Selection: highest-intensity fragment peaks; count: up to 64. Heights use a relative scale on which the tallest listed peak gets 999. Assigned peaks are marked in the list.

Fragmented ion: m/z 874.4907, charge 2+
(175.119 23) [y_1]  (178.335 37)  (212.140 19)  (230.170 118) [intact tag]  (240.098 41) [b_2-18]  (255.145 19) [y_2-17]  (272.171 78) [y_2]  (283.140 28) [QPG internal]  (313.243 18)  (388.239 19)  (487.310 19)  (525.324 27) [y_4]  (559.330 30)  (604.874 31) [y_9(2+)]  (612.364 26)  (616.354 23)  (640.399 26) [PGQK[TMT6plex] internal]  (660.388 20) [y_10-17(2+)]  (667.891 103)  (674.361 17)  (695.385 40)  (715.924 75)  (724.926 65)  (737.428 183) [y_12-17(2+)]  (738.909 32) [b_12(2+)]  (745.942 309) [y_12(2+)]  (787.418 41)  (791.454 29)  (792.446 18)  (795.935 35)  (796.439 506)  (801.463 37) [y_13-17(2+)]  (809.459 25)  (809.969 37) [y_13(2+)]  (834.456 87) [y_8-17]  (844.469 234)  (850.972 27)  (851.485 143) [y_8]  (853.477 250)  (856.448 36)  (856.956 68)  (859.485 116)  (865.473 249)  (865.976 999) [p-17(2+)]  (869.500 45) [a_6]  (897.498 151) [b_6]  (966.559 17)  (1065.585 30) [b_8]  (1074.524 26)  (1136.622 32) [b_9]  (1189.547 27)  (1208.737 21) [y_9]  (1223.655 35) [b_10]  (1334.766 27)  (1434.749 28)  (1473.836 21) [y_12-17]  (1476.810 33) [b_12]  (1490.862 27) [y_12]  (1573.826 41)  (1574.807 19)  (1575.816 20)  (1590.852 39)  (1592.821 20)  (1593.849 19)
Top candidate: [Acetyl]-SQPGQK[TMT6plex]PAASPRPR
Certainty: confident, 99%
Modifications: acetylation on the N-terminus and a TMT 6/10/11-plex tag on K6
Species: Homo sapiens

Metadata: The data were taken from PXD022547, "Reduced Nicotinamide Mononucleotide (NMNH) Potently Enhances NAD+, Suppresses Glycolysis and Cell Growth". Organism of origin: Homo sapiens. Sample conditions: material: cultured cells. Protease used: trypsin. Setup: Orbitrap Fusion Lumos, HCD.